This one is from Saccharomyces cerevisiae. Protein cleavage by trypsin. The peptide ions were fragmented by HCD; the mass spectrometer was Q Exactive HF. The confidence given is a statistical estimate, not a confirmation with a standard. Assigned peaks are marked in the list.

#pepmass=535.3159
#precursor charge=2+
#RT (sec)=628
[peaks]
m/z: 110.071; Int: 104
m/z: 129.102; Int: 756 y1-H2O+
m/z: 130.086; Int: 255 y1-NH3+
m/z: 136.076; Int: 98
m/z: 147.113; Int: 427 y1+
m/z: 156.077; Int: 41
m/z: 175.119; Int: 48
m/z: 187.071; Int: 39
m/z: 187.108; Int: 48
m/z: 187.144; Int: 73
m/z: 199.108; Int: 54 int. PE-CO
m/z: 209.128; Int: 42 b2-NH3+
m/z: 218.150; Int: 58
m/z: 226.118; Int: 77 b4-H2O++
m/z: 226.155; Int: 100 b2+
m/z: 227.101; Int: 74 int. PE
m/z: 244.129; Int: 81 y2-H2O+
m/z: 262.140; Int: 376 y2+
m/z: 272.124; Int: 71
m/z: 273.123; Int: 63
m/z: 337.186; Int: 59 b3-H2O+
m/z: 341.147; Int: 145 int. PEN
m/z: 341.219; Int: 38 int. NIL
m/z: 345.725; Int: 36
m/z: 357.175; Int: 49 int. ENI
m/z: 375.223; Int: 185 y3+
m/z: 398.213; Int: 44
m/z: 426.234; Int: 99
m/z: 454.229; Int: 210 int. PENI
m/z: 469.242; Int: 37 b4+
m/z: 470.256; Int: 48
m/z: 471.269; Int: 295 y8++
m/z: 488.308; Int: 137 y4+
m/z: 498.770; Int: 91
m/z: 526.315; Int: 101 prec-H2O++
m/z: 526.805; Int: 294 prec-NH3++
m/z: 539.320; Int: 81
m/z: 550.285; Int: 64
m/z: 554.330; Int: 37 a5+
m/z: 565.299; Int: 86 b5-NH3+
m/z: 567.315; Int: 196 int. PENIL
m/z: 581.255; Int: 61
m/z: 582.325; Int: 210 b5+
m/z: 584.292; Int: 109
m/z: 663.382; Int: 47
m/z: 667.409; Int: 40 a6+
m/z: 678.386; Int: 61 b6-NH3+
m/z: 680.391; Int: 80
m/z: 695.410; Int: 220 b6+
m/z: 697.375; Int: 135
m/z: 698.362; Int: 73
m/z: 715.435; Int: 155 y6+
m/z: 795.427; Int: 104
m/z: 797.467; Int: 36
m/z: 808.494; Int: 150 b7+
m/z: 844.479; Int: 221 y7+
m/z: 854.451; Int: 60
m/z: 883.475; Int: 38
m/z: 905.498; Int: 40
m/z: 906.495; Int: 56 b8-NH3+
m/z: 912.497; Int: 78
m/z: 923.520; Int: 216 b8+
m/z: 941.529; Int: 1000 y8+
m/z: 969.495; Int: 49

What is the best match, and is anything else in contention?
KPENILLDK (0.95); KPENLLLDK (0.05)

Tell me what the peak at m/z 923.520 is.
m/z 923.520 represents b8+, namely the first 8 residues (KPENILLD), charge 1+.

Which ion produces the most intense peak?
The signal at m/z 941.529 corresponds to y8+, namely the last 8 residues (PENILLDK), charge 1+.